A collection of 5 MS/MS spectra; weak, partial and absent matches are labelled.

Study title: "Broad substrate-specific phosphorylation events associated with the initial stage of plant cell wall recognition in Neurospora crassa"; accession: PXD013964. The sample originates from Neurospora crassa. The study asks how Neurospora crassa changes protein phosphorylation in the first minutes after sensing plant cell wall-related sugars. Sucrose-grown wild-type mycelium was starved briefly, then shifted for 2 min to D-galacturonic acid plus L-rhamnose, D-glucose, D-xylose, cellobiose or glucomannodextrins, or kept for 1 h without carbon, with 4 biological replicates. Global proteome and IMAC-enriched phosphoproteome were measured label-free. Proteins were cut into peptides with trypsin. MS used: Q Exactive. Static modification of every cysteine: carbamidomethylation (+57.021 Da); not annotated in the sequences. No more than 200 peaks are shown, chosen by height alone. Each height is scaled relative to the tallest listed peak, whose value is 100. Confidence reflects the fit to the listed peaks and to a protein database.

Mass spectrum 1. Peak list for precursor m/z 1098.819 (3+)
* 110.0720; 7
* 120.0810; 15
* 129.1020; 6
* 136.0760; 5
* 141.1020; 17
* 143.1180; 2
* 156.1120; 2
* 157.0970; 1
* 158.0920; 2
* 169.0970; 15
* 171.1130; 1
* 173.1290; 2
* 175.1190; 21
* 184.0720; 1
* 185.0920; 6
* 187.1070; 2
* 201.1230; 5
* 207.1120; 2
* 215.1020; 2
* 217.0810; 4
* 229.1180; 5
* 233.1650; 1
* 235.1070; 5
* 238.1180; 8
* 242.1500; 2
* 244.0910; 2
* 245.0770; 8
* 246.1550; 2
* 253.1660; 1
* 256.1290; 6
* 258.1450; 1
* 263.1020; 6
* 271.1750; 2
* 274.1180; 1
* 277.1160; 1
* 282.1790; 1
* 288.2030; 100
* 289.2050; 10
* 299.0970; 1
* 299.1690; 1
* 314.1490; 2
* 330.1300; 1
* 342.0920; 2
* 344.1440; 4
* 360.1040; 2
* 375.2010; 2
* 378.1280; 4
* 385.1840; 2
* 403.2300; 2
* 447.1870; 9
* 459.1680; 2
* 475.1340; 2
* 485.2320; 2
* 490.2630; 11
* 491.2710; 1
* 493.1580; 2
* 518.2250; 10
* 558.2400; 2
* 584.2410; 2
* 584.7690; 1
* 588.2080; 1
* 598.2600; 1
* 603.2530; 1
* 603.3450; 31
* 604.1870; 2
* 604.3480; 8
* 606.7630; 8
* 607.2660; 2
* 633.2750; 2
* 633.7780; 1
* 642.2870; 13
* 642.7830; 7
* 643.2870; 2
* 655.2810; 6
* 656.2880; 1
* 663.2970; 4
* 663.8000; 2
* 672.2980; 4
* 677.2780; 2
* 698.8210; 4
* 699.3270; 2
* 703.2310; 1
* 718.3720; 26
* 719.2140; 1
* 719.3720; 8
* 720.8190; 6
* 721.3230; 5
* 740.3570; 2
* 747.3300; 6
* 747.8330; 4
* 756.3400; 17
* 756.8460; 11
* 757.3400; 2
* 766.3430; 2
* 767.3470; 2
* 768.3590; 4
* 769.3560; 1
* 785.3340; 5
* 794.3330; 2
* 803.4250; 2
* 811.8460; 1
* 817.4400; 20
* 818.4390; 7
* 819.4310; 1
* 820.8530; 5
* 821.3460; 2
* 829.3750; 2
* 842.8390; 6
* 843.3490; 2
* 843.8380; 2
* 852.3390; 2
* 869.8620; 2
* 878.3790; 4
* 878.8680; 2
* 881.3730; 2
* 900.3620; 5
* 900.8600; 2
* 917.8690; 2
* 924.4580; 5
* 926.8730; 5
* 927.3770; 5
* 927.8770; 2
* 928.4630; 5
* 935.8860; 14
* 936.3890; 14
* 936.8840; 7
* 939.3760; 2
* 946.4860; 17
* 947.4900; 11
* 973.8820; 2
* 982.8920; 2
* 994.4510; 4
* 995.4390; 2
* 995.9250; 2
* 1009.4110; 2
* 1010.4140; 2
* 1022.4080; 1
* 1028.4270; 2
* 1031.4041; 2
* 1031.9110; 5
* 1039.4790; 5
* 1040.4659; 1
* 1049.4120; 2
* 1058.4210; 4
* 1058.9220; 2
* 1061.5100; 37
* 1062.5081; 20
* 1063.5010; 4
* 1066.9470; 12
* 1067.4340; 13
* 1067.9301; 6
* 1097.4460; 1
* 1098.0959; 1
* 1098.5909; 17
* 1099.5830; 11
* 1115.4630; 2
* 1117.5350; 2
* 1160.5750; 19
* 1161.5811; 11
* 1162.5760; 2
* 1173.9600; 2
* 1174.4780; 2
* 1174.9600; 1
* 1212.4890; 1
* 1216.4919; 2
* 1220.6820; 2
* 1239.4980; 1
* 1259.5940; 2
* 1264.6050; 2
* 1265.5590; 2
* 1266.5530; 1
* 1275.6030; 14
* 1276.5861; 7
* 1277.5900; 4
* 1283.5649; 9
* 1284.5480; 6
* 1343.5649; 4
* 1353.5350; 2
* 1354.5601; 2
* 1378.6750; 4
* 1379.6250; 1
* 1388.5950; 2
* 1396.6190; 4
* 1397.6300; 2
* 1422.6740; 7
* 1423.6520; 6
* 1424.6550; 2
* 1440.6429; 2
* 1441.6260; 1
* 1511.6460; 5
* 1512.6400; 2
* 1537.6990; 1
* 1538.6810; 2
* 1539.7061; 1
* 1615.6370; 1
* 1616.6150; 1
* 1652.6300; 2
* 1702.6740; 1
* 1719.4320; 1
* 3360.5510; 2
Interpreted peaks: no ion series assigned
Putative peptide: no reliable match

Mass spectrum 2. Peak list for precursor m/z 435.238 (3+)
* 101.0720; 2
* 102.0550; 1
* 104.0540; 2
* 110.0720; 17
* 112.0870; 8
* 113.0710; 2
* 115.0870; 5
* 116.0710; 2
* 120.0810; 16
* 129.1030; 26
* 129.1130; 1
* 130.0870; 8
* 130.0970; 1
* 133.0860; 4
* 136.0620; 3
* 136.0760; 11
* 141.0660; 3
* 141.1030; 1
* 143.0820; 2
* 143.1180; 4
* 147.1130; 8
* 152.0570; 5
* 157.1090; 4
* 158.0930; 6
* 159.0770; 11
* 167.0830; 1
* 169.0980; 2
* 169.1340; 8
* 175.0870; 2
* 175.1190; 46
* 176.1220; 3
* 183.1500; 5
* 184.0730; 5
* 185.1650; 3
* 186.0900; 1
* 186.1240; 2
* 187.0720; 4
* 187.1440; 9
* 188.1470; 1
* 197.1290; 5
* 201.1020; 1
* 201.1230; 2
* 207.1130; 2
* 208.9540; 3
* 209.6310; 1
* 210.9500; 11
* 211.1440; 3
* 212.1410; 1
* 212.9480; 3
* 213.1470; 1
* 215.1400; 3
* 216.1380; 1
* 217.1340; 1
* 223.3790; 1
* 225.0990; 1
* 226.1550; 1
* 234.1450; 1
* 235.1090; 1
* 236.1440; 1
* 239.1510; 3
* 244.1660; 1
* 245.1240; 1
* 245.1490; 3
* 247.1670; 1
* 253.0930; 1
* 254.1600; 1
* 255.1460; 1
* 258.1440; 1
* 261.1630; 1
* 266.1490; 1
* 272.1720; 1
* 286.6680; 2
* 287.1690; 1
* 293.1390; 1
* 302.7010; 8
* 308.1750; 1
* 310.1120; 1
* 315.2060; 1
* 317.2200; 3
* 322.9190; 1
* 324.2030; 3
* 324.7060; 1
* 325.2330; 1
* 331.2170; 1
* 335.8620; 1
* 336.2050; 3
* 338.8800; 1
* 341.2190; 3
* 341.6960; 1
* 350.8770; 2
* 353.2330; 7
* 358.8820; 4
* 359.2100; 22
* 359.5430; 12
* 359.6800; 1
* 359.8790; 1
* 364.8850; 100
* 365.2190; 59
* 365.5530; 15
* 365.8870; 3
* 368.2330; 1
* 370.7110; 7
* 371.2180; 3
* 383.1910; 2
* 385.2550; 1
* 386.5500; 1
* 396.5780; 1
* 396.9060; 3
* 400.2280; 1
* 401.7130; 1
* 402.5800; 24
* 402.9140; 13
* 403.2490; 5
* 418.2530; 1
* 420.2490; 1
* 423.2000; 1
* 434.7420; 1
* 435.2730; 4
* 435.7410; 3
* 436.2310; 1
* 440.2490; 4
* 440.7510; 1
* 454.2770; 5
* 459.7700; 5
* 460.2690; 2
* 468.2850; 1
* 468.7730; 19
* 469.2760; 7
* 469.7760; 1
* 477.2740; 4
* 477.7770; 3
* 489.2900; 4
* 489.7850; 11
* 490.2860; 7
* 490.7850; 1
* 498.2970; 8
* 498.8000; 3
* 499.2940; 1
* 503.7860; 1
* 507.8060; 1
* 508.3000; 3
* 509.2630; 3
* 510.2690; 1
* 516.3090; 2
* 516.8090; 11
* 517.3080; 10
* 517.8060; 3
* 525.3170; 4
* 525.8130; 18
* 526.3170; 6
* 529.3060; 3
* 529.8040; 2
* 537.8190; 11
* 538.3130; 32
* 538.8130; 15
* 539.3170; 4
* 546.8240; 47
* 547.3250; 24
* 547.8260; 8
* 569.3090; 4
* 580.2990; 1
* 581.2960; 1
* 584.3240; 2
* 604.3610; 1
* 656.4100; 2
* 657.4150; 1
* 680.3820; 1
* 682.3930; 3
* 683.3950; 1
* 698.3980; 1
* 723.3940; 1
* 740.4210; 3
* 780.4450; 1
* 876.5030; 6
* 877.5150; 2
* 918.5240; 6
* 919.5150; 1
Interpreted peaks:
m/z 175.1190: y1 +R
m/z 331.2170: y2 +R
m/z 418.2530: y3 +S
m/z 209.6310: y3++
m/z 489.2900: y4 +A
m/z 245.1490: y4++
m/z 211.1440: b2 +IP
m/z 157.1090: y1-H2O
m/z 158.0930: y1-NH3
m/z 236.1440: y4-H2O++
m/z 286.6680: y5-H3PO4++
m/z 740.4210: y7-H3PO4
m/z 370.7110: y7-H3PO4++
m/z 498.2970: y9-H3PO4++
m/z 546.8240: y10-H3PO4++
m/z 516.3090: b10-H3PO4++
m/z 183.1500: a2
m/z 402.5800: precursor-H3PO4+++
m/z 112.0870: immonium R-NH3
m/z 129.1130: immonium R
m/z 176.1220: y1 M+1
m/z 287.1690: y5-H3PO4++ M+1
m/z 402.9140: precursor-H3PO4+++ M+1
m/z 403.2490: precursor-H3PO4+++ M+2
m/z 498.8000: y9-H3PO4++ M+1
m/z 547.3250: y10-H3PO4++ M+1
m/z 547.8260: y10-H3PO4++ M+2
Putative peptide: IPVRPAT[+79.9663]ASRR
Assignment confidence: 90%
Other candidates: nothing close
Explained intensity: 24% | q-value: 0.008

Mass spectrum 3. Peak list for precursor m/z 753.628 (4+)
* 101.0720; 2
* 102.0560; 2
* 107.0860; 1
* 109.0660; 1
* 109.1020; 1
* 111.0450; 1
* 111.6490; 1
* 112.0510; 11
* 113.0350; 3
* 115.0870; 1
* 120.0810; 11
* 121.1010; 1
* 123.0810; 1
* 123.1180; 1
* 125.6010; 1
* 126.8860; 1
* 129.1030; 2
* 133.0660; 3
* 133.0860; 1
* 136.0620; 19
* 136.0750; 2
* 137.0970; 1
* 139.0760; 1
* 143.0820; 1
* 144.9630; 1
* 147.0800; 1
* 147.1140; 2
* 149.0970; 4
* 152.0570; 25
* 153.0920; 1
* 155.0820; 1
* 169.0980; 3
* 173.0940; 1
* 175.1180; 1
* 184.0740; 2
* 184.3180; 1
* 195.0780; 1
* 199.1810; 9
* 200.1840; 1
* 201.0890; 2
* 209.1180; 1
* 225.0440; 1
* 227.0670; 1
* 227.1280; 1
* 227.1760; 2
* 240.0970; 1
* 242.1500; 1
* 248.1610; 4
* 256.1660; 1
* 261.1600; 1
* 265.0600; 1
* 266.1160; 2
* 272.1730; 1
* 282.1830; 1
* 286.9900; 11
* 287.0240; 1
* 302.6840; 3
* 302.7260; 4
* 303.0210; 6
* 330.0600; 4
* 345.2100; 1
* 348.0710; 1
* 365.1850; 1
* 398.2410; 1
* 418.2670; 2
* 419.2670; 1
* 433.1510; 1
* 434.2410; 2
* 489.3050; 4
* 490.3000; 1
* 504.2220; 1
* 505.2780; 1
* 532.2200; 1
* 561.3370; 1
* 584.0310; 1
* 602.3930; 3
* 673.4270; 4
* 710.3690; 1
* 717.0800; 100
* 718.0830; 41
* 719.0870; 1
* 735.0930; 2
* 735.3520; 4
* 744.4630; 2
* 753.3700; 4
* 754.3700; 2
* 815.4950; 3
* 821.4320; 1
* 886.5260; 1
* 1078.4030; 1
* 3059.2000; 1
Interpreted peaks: no ion series assigned
Putative peptide: none found

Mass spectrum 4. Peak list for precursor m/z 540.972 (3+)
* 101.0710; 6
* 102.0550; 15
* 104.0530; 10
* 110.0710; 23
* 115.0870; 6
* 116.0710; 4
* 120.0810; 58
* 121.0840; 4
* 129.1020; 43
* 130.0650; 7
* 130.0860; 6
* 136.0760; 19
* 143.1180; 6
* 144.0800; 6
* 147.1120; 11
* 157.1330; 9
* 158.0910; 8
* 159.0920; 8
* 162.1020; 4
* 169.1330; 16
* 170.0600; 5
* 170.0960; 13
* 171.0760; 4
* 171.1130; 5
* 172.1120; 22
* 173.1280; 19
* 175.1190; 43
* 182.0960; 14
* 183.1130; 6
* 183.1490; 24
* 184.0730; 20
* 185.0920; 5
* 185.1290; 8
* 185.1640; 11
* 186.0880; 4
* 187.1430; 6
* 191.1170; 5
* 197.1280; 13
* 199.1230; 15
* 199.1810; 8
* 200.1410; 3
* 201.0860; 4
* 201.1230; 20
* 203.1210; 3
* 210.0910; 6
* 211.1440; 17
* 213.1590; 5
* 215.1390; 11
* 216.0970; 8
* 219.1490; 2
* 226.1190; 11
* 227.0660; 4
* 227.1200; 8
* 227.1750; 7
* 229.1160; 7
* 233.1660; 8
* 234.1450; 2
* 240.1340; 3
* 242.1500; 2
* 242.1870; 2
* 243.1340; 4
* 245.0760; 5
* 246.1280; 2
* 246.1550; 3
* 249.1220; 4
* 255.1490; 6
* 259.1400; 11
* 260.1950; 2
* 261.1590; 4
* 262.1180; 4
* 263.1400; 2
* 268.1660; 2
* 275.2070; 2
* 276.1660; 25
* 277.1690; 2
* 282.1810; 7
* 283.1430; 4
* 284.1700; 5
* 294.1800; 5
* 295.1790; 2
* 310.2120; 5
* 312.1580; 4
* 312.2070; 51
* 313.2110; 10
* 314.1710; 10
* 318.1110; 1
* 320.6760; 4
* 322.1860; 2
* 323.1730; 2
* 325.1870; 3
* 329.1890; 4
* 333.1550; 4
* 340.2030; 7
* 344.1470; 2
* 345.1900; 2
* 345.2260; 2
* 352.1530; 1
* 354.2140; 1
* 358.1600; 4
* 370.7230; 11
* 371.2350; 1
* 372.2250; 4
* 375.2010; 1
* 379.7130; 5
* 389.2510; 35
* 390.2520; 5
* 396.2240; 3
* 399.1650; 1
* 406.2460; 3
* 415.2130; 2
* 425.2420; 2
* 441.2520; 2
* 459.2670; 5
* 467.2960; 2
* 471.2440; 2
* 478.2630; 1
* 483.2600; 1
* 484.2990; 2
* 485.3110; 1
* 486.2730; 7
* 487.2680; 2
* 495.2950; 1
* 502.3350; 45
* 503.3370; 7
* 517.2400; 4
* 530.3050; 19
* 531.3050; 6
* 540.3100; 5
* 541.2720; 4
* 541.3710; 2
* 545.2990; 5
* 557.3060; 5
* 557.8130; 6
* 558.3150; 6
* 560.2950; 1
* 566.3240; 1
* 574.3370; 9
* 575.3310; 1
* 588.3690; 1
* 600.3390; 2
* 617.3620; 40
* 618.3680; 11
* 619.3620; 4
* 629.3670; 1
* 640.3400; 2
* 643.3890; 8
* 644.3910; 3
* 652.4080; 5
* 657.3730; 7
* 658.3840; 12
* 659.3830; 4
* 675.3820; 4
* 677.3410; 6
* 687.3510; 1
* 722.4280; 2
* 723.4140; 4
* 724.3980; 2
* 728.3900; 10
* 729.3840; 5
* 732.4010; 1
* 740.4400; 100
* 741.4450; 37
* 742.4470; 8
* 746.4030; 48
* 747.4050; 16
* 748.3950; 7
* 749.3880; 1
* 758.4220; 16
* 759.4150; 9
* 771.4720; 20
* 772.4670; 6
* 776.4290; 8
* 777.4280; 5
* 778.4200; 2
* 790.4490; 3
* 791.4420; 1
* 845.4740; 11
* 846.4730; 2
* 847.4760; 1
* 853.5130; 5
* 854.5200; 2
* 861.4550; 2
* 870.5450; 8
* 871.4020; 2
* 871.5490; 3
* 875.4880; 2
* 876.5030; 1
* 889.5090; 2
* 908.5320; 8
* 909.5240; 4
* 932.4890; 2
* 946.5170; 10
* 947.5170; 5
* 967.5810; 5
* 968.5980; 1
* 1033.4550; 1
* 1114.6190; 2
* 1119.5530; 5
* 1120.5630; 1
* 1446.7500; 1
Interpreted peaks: no ion series assigned
Putative peptide: unassigned

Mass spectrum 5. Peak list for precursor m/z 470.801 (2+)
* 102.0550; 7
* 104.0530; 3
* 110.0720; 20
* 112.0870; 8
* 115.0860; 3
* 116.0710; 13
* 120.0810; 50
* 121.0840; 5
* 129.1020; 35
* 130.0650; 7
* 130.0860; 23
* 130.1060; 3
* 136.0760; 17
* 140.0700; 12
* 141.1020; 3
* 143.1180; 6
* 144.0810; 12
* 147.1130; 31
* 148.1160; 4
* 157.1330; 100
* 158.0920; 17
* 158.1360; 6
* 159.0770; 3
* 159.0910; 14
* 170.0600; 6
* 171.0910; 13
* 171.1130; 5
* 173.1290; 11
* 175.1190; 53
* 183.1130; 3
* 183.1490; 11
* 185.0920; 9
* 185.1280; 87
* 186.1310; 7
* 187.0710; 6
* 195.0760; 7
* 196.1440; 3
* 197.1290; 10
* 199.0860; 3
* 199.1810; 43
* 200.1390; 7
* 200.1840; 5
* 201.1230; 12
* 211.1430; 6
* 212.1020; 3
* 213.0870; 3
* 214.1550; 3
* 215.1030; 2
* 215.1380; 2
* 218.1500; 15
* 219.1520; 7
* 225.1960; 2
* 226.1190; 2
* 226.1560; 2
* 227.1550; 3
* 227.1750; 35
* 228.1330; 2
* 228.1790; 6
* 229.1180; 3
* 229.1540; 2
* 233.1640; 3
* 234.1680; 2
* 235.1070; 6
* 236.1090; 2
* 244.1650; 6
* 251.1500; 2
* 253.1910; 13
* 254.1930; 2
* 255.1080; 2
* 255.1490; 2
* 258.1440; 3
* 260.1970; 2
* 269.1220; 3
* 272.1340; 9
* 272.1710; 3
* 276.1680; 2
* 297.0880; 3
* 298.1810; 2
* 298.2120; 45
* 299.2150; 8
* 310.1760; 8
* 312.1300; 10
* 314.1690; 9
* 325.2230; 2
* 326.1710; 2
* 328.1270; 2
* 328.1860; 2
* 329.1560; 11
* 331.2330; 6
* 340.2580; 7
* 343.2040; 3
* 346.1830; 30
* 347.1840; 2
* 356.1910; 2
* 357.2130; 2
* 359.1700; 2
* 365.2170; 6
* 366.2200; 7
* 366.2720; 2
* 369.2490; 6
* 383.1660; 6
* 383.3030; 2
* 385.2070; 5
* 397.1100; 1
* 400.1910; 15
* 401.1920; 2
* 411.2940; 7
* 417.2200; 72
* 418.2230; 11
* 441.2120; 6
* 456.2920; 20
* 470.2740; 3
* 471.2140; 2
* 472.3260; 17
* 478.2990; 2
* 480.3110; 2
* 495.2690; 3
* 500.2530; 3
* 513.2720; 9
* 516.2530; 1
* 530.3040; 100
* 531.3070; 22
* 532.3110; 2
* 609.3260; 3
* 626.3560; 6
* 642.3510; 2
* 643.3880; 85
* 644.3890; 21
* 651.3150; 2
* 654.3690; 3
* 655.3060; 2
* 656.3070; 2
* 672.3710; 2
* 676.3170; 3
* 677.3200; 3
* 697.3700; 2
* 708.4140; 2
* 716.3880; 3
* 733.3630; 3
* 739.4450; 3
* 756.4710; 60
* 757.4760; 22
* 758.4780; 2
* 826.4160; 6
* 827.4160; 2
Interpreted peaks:
m/z 175.1190: y1 +R
m/z 346.1830: y3 +GN
m/z 417.2200: y4 +A
m/z 530.3040: y5 +L
m/z 643.3880: y6 +L
m/z 756.4710: y7 +I
m/z 185.1280: b2 +AI
m/z 298.2120: b3 +I
m/z 411.2940: b4 +L
m/z 158.0920: y1-NH3
m/z 272.1340: y2-NH3
m/z 329.1560: y3-NH3
m/z 400.1910: y4-NH3
m/z 513.2720: y5-NH3
m/z 626.3560: y6-NH3
m/z 739.4450: y7-NH3
m/z 157.1330: a2
m/z 383.3030: a4
m/z 199.1810: internal II-CO
m/z 227.1750: internal II
m/z 340.2580: internal IIL
m/z 356.1910: internal LAGN
m/z 112.0870: immonium R-NH3
m/z 158.1360: a2 M+1
m/z 186.1310: b2 M+1
m/z 200.1840: internal II-CO M+1
m/z 228.1790: internal II M+1
m/z 299.2150: b3 M+1
m/z 347.1840: y3 M+1
m/z 401.1920: y4-NH3 M+1
m/z 418.2230: y4 M+1
m/z 531.3070: y5 M+1
m/z 532.3110: y5 M+2
m/z 644.3890: y6 M+1
m/z 757.4760: y7 M+1
m/z 758.4780: y7 M+2
Putative peptide: AIILLAGNR
Assignment confidence: 95%
Other candidates: nothing close
Explained intensity: 58% | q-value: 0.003